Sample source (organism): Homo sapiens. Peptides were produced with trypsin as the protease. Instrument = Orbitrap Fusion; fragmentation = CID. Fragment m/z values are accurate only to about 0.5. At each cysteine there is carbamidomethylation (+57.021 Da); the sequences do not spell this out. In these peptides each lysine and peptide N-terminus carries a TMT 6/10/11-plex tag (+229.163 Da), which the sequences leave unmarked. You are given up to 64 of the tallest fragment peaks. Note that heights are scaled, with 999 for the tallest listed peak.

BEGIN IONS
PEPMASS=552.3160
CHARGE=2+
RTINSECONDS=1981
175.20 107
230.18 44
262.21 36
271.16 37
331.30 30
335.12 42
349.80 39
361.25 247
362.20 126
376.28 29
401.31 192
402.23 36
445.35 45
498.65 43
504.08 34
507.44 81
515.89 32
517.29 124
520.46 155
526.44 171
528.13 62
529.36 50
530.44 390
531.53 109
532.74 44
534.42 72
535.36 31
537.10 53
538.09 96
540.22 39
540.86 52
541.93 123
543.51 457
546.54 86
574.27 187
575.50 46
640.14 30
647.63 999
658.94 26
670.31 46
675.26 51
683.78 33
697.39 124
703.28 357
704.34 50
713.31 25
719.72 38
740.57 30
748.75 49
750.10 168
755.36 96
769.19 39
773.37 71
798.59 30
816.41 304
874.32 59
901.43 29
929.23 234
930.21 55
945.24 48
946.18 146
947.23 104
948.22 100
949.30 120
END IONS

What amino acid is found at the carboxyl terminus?
Arginine (R).

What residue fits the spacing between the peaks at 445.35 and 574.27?
The gap is 128.92, which matches glutamate (E), residue mass 129.04.

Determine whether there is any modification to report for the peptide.
Negative.

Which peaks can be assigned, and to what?
y1	175.20
y3	401.31
y4	530.44
y6	773.37
b1	331.30
b2	445.35
b3	574.27
b4	703.28
b5	816.41
y2-NH3	271.16
y6-H2O	755.36
precursor-H2O^2	543.51
y3 M+1	402.23
y4 M+1	531.53
b4 M+1	704.34

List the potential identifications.
TNEELLR
Confidence: confident, 99%

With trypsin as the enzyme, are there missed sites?
No.

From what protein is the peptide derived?
Pseudouridylate synthase RPUSD2 (RPUSD2, Q8IZ73), residues 407 to 413.